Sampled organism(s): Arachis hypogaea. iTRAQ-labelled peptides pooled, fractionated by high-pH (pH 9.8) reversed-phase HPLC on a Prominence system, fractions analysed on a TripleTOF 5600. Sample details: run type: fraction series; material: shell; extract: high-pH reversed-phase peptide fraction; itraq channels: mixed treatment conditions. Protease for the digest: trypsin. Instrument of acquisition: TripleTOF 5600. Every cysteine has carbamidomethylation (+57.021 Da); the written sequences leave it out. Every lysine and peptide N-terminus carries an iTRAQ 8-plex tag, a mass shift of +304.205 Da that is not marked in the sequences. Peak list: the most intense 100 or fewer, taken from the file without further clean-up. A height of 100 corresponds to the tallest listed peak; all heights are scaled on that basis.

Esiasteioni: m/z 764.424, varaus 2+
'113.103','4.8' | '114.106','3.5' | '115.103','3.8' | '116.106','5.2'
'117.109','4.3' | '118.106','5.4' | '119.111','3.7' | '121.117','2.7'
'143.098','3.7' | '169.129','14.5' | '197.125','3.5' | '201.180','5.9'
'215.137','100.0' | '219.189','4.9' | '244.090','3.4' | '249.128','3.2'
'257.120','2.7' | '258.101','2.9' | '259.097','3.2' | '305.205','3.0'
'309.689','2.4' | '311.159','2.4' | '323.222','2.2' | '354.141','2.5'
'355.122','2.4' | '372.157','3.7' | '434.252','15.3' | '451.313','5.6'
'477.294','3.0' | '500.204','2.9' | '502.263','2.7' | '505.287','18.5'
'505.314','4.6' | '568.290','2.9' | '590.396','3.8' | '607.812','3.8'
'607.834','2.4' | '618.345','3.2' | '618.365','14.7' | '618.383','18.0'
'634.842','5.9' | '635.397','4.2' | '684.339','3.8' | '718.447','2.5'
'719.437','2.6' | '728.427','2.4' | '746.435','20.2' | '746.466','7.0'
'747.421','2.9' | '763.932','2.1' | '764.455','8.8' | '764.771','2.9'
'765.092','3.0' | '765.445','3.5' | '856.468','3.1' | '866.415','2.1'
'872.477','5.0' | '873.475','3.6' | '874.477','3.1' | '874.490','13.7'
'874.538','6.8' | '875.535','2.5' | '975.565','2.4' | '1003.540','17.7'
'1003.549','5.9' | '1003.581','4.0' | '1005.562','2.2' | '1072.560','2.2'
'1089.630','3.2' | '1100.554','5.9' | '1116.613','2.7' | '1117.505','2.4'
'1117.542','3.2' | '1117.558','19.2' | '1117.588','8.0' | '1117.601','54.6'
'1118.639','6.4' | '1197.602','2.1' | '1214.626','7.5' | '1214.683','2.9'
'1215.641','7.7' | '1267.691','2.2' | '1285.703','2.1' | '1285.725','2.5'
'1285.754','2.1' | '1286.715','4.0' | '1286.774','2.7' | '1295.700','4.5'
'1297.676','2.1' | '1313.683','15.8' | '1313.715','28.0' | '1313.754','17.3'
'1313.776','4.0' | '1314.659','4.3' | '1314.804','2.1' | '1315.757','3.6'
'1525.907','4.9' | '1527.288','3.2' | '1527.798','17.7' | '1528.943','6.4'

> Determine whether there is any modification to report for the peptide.
None to report.

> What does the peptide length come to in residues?
11 residues.

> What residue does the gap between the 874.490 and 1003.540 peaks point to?
The interval measures 129.050 and matches glutamate (E), residue mass 129.043.

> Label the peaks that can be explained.
113.103 -> reporter, 114.106 -> reporter, 115.103 -> reporter, 116.106 -> reporter, 117.109 -> reporter, 118.106 -> reporter, 119.111 -> reporter, 121.117 -> reporter, 215.137 -> y2, 244.090 -> int. EN, 434.252 -> b1, 477.294 -> a2, 505.287 -> b2, 618.383 -> b3, 728.427 -> b4-H2O, 746.435 -> b4, 856.468 -> b5-H2O, 874.490 -> b5, 1003.540 -> b6, 1100.554 -> b7-NH3, 1117.588 -> b7, 1197.602 -> b8-NH3, 1214.626 -> b8, 1285.703 -> a9, 1295.700 -> b9-H2O, 1313.715 -> b9

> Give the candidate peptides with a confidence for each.
EALQQENPVPV
Reliability: 0.99
Other contenders: -

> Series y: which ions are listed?
y2.

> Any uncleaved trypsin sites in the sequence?
No missed cleavages.

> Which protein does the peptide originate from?
NAD(P)-binding domain-containing protein (Ahy_B03g061681, A0A444ZRI4), residues 191 to 201.